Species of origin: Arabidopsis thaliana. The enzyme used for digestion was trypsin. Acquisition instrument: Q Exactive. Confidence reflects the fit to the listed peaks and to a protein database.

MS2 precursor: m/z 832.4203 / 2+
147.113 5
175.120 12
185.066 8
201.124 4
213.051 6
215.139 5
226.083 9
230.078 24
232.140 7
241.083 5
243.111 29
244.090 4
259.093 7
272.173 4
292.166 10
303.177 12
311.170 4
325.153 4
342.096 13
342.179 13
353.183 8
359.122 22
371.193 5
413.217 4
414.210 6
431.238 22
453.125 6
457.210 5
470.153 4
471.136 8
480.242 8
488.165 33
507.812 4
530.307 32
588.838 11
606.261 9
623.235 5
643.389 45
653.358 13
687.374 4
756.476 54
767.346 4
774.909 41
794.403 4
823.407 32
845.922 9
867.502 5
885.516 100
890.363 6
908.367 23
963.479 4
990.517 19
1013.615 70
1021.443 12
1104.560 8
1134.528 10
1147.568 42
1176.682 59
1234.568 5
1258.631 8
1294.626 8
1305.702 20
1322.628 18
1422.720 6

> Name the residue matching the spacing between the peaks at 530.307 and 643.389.
Subtraction gives 113.082, which matches the residue mass of leucine or isoleucine (L/I) (113.084).

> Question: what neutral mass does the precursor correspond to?
Evaluating 2 × (m/z − 1.00728) gives 1662.826 Da.

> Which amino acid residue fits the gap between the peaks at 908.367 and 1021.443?
Gap: 113.076 | Match: leucine or isoleucine (L/I) | Residue mass: 113.084

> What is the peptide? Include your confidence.
DNEEYKEIIVQAGR - near certain

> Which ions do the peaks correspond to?
175.12 y1 | 213.05 b2-NH3 | 230.08 b2 | 232.14 y2 | 241.08 int EE-H2O | 259.09 int EE | 292.17 int YK | 303.18 y3 | 342.10 b3-NH3 | 359.12 b3 | 414.21 y4-NH3 | 431.24 y4 | 470.15 b4-H2O | 471.14 b4-NH3 | 488.17 b4 | 530.31 y5 | 588.84 y10++ | 643.39 y6 | 653.36 y11++ | 756.48 y7 | 774.91 y13++ | 823.41 precursor-H2O++ | 867.50 y8-H2O | 885.52 y8 | 890.36 b7-H2O | 908.37 b7 | 1013.62 y9 | 1021.44 b8 | 1134.53 b9 | 1176.68 y10 | 1305.70 y11

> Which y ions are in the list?
y1, y2, y3, y4, y5, y6, y7, y8, y9, y10, y11 and y13.